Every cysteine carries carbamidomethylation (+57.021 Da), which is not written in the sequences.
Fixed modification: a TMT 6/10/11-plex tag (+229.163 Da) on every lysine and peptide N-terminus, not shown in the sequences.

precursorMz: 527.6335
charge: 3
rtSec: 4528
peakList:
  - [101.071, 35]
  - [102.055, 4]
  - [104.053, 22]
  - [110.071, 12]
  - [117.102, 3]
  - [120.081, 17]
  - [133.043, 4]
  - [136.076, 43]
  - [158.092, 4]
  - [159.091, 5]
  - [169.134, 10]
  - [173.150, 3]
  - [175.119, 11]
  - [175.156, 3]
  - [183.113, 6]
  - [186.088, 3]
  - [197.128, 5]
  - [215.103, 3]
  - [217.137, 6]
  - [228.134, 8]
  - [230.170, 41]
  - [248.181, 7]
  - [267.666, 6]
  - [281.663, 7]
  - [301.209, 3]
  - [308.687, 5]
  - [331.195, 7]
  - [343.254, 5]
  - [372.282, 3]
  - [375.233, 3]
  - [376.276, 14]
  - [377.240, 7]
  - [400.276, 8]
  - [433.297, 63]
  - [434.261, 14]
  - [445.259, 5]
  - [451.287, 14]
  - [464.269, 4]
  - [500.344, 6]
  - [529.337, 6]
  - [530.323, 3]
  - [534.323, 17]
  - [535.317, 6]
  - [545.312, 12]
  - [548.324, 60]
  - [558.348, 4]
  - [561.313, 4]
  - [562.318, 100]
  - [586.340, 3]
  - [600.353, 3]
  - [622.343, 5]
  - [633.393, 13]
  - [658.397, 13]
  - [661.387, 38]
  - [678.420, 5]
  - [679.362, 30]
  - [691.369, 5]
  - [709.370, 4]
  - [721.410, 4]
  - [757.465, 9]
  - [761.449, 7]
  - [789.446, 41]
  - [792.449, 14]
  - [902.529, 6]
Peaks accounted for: 376.28 -> y1 | 433.30 -> y2 | 548.32 -> y3 | 679.36 -> y4 | 792.45 -> y5 | 377.24 -> b1 | 434.26 -> b2 | 562.32 -> b3 | 661.39 -> b4 | 789.45 -> b5 | 902.53 -> b6 | 534.32 -> a3 | 633.39 -> a4 | 761.45 -> a5 | 158.09 -> GQ-CO internal | 186.09 -> GQ internal | 228.13 -> QV internal | 101.07 -> imm. Q | 104.05 -> imm. M | 120.08 -> imm. F | 230.17 -> cleaved tag
What it could be:
1) FGQVQLMDGK (prob. 99%)
Chemical formula: C65[13C]8H119N15[15N]2O19S; Theoretical neutral mass: 1579.8798 Da; Backbone bonds with an ion: 9 of 9; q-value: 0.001; From protein: Alpha-2-macroglobulin (A2M, A0A8C0PDB0); Protein positions: 366-375

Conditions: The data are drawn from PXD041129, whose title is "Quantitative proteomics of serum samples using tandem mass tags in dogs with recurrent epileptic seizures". Sample: Canis lupus. Serum proteomes of dogs were compared across four groups: healthy controls, idiopathic epilepsy with antiepileptic medication, idiopathic epilepsy without medication, and structural epilepsy. Samples were labeled with TMT six-plex and pooled with an internal standard. The sample: material: serum. Proteins were proteolysed with trypsin. MS/MS acquired on Q Exactive.